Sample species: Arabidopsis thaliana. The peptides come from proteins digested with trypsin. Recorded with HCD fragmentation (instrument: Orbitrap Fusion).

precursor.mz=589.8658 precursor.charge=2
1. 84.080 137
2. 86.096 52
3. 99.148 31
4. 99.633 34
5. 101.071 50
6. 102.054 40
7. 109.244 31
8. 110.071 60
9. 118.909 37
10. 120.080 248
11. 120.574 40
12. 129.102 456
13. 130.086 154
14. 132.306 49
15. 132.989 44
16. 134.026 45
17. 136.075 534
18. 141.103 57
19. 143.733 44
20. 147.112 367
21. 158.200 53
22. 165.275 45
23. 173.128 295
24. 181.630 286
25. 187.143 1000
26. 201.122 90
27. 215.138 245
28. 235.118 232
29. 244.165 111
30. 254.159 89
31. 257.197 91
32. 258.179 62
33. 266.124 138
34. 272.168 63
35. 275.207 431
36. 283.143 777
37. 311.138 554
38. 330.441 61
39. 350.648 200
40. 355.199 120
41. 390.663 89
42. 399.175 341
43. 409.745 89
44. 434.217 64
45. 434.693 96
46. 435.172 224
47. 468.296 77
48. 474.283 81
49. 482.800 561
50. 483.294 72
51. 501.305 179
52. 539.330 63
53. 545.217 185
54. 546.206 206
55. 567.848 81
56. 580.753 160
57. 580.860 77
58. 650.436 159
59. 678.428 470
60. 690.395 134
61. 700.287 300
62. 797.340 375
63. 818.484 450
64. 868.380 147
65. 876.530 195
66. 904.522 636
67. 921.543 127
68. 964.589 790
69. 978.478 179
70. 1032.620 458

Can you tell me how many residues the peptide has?
10 residues.

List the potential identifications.
TIPRPIPEKK
Match confidence: very high
Next best: -

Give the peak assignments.
187.143 [a2+], 964.589 [y8+], 904.522 [b8+], 482.800 [y8++], 678.428 [b6+], 1032.620 [b9+], 129.102 [y1-H2O+], 275.207 [y2+], 147.112 [y1+], 215.138 [b2+], 876.530 [a8+], 501.305 [y4+], 650.436 [a6+], 130.086 [y1-NH3+], 84.080 [imm. K-NH3], 690.395 [int. PRPIPE], 355.199 [int. PEK], 257.197 [y2-H2O+], 474.283 [y8-NH3++], 468.296 [b4+], 580.860 [parent-H2O++], 483.294 [y4-H2O+], 258.179 [y2-NH3+], 86.096 [imm. L/I], 102.054 [imm. E]